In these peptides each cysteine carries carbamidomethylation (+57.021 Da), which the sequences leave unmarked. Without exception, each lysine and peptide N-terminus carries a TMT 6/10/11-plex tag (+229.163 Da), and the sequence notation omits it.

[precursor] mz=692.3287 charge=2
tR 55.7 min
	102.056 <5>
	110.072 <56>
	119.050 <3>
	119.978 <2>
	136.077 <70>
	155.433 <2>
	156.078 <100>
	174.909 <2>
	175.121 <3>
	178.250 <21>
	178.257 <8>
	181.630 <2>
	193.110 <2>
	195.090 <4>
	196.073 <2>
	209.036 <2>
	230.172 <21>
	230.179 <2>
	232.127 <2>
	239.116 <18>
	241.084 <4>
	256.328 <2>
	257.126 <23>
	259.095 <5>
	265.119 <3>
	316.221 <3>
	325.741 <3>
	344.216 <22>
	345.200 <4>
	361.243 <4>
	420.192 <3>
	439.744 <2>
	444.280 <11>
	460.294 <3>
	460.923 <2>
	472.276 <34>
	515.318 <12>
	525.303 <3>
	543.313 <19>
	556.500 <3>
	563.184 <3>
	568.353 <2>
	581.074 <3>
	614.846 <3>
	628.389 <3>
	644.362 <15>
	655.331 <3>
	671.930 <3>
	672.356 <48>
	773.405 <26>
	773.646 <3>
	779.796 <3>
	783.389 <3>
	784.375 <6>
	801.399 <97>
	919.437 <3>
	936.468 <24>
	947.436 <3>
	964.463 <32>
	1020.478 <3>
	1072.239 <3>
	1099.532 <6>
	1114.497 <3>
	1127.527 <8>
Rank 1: NQAEEYYTH
Confidence in the match: high, 99%
Molecular formula: C58[13C]4H87N14[15N]O21
Error: +8.9 ppm
Intensity explained: 86%
Protein match: Protein GrpE (grpE, B8FUN5)
Protein positions: 73-81
Neutral mass: 1382.643 Da
Residues the ladder does not order: none
Ions assigned:
* 156.078 = y1
* 257.126 = y2
* 420.192 = y3
* 344.216 = b1
* 472.276 = b2
* 543.313 = b3
* 672.356 = b4
* 801.399 = b5
* 964.463 = b6
* 1127.527 = b7
* 239.116 = y2-H2O
* 525.303 = b3-H2O
* 655.331 = b4-NH3
* 783.389 = b5-H2O
* 784.375 = b5-NH3
* 947.436 = b6-NH3
* 316.221 = a1
* 444.280 = a2
* 515.318 = a3
* 644.362 = a4
* 773.405 = a5
* 936.468 = a6
* 1099.532 = a7
* 241.084 = internal EE-H2O
* 259.095 = internal EE
* 265.119 = internal YT
* 102.056 = Imm-E
* 110.072 = Imm-H
* 136.077 = Imm-Y
* 230.172 = intact tag

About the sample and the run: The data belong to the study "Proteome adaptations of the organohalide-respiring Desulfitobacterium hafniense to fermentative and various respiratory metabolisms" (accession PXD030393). The sample comes from Desulfitobacterium hafniense DCB-2. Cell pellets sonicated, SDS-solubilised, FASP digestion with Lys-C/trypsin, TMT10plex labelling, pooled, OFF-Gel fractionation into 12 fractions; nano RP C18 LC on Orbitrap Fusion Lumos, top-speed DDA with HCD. Experimental condition: strain: DCB-2; material: cells; extract: OFF-Gel peptide fraction; fraction: 02. Proteolytic enzyme: trypsin. Instrument used: Orbitrap Fusion Lumos. Fragmentation used: HCD.